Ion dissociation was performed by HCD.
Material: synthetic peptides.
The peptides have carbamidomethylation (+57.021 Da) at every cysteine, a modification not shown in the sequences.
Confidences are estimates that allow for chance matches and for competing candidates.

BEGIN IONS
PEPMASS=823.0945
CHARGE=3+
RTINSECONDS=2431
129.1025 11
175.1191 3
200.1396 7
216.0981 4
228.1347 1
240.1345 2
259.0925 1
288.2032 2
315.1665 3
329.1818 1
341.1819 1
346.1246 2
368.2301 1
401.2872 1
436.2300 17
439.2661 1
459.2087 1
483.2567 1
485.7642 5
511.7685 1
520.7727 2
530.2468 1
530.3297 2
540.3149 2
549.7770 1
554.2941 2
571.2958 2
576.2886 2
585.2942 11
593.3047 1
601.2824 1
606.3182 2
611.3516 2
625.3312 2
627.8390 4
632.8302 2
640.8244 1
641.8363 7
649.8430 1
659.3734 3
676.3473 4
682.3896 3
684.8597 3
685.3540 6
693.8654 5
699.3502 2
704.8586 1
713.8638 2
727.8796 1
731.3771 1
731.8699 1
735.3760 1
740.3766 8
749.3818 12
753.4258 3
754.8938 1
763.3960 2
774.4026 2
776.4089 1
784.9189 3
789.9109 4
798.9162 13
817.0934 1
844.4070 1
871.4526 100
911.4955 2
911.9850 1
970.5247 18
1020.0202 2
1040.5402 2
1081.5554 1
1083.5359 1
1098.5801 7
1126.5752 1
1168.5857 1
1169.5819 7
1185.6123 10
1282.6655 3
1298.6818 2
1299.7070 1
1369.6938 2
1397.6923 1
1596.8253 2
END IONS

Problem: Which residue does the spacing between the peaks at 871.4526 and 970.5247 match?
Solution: The spacing comes out at 99.0721. That corresponds to valine (V), residue mass 99.0684.

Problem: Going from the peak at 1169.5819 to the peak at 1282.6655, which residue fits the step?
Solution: With a residue mass of 113.0841, leucine or isoleucine (L/I) matches the gap of 113.0836.

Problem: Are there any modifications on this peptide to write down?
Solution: The answer is no.

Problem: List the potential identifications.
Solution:
#1 AKPAATAAAASEELSQVPDEELLR (firm, 99%)

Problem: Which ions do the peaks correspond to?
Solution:
ion	m/z
y1 +R	175.1191
y2 +L	288.2032
y3 +L	401.2872
y4 +E	530.3297
y5 +E	659.3734
y6 +D	774.4026
y7 +P	871.4526
y7^2	436.2300
y8 +V	970.5247
y8^2	485.7642
y9 +Q	1098.5801
y10 +S	1185.6123
y10^2	593.3047
b2 +AK	200.1396
b4 +PA	368.2301
b5 +A	439.2661
b6 +T	540.3149
b7 +A	611.3516
b8 +A	682.3896
b9 +A	753.4258
b11 +AS	911.4955
b12 +E	1040.5402
b12^2	520.7727
b13 +E	1169.5819
b13^2	585.2942
b14 +L	1282.6655
b14^2	641.8363
b15 +S	1369.6938
b15^2	685.3540
b16^2 +Q	749.3818
b17 +V	1596.8253
b17^2	798.9162
y9-17	1081.5554
y10-17	1168.5857
b12-18^2	511.7685
b13-18^2	576.2886
b14-18^2	632.8302
b15-18^2	676.3473
b16-18^2	740.3766
b17-18^2	789.9109
precursor-18^3	817.0934
internal-SQ	216.0981
internal-QV	228.1347
internal-PAA	240.1345
internal-EE	259.0925
internal-SQV	315.1665
internal-LSQ	329.1818
internal-PAAT	341.1819
internal-SEE	346.1246
internal-SEEL	459.2087
internal-PAATAA	483.2567

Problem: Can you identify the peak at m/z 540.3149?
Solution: It is b6 at m/z 540.3149: the first 6 residues (AKPAAT), charge 1+.

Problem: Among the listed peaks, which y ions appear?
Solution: y1, y2, y3, y4, y5, y6, y7, y8, y9 and y10.

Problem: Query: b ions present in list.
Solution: b2, b4, b5, b6, b7, b8, b9, b11, b12, b13, b14, b15, b16 and b17.

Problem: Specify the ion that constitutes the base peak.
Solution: m/z 871.4526 is due to y7, that is, the last 7 residues (PDEELLR), charge 1+.